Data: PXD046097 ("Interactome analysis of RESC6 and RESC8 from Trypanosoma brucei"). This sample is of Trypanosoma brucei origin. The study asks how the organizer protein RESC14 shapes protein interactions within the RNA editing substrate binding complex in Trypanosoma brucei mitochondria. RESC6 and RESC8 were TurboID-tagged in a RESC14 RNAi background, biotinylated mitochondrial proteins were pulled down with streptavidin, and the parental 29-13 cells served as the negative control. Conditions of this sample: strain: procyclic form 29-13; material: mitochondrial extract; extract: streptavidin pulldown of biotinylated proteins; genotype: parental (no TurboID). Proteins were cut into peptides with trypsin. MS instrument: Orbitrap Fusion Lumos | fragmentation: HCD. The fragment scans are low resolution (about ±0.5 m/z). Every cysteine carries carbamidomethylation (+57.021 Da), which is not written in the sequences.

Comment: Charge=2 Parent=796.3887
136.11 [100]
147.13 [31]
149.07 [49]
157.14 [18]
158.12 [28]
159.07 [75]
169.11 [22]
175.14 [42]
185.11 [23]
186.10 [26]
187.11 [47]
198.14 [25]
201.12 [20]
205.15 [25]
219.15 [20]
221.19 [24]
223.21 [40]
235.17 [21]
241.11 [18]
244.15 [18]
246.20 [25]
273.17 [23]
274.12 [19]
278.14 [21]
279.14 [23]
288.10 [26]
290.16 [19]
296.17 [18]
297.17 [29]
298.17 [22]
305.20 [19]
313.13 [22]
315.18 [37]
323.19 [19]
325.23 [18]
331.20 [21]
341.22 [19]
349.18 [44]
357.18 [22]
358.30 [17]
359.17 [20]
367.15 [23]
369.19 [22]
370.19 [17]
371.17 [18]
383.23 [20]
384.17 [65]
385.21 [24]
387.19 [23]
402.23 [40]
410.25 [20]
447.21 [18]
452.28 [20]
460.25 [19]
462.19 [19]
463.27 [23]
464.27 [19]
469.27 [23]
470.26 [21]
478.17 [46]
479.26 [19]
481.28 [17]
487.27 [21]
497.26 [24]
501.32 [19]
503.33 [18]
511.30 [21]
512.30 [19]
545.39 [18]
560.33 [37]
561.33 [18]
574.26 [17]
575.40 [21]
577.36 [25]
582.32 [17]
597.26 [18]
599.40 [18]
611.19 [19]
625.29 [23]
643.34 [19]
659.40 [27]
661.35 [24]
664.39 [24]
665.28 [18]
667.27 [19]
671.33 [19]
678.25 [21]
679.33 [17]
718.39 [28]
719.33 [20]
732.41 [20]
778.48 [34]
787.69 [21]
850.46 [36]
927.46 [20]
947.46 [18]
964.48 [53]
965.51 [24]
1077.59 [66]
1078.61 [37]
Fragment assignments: 147.13 is y1, 278.14 is y2, 349.18 is y3, 478.17 is y4, 577.36 is y5, 664.39 is y6, 850.46 is y8, 964.48 is y9, 1077.59 is y10, 187.11 is b2, 315.18 is b3, 402.23 is b4, 331.20 is y3-18, 460.25 is y4-18, 560.33 is y5-17, 947.46 is y9-17, 169.11 is b2-18, 297.17 is b3-18, 384.17 is b4-18, 497.26 is b5-18, 159.07 is a2, 487.27 is a5, 787.69 is prec-18^2, 479.26 is y4 isotope, 561.33 is y5-17 isotope, 965.51 is y9 isotope, 1078.61 is y10 isotope
Candidates:
#1 ADQSILNGESVEAMK, probability 99%
Modifications: none
Formula: C65H110N18O26S
Theoretical neutral mass: 1590.7559 Da
Precursor error: +4.3 ppm
Intensity explained: 36%
Cleavages seen: 12 of 14
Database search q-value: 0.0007
Protein match: Probable calcium-transporting ATPase (TBA1, P35315)